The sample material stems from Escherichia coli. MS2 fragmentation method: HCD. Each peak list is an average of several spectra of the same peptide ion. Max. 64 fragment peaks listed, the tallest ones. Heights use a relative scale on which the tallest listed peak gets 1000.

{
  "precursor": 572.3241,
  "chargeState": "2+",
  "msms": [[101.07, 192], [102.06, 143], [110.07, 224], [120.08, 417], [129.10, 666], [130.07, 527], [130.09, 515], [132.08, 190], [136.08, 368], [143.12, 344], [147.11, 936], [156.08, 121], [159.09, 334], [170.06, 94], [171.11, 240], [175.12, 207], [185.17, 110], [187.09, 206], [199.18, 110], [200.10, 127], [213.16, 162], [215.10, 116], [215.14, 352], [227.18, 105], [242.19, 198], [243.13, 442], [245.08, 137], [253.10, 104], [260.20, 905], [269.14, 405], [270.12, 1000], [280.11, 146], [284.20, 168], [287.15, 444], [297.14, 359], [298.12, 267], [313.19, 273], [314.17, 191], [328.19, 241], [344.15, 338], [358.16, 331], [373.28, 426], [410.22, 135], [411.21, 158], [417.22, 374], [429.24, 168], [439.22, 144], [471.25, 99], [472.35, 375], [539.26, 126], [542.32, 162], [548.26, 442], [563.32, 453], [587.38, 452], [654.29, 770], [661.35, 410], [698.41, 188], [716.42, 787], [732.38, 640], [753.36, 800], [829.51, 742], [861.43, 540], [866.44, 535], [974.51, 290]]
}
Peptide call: QWLEDVLLK - confident, 99%
Modified residues: none
Formula: C54H86N12O15
Matched intensity: 61%
Order not shown by the fragments: Q1-W2
Matched peaks: a1 101.07, immonium E 102.06, y1-H2O 129.10, y1-NH3 130.09, y1 147.11, immonium W 159.09, int VL-CO 185.17, int LL-CO 199.18, int VL 213.16, int DV 215.10, int LE-CO 215.14, int LL 227.18, y2-H2O 242.19, int LE 243.13, int ED 245.08, y2 260.20, a2 287.15, b2-H2O 297.14, b2-NH3 298.12, int DVL 328.19, int EDV 344.15, int LED 358.16, y3 373.28, b3-H2O 410.22, b3-NH3 411.21, y4 472.35, b4-H2O 539.26, prec-H2O^2 563.32, y5 587.38, b5-H2O 654.29, y6-H2O 698.41, y6 716.42, b6-H2O 753.36, y7 829.51, b7-H2O 866.44